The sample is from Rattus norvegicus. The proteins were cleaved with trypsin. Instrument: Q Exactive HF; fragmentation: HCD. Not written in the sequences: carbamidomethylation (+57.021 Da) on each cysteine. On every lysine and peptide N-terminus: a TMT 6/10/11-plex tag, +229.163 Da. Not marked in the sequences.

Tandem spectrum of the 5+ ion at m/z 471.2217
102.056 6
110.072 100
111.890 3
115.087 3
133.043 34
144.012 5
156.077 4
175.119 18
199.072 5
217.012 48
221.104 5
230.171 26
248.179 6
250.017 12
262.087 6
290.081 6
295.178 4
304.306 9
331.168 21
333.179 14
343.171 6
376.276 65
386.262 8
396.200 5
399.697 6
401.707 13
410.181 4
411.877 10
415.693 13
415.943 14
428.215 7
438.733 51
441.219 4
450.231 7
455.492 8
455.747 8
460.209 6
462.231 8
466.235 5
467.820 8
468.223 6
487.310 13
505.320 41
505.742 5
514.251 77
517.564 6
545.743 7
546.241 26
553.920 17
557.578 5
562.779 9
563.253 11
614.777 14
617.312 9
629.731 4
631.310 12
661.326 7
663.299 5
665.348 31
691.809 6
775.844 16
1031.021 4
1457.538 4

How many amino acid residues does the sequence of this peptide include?
Residue count: 15.

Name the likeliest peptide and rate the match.
CRDHTAGPHCEHCEK [0.99]

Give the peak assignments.
m/z 110.072: H immonium
m/z 514.251: b7^2
m/z 376.276: y1
m/z 505.320: y2
m/z 133.043: C(cam) immonium
m/z 665.348: y3
m/z 546.241: y6^2
m/z 230.171: whole tag
m/z 331.168: b3^2
m/z 775.844: b11^2
m/z 614.777: y7^2
m/z 333.179: y3^2
m/z 401.707: y4^2
m/z 487.310: y2-H2O
m/z 631.310: b9^2
m/z 563.253: b12^3
m/z 562.779: b8^2
m/z 467.820: p-NH3^5
m/z 661.326: b3
m/z 399.697: b4^2
m/z 290.081: internal CE
m/z 691.809: y9^2
m/z 262.087: internal CE-CO
m/z 102.056: E immonium
m/z 343.171: b7^3
m/z 517.564: b11^3
m/z 505.742: b7-NH3^2
m/z 466.235: y5^2
m/z 663.299: y8^2
m/z 441.219: b5-H2O^2
m/z 410.181: y7^3

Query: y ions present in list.
y1, y2, y3, y4, y5, y6, y7, y8 and y9.

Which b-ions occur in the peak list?
b3, b4, b7, b8, b9, b11 and b12.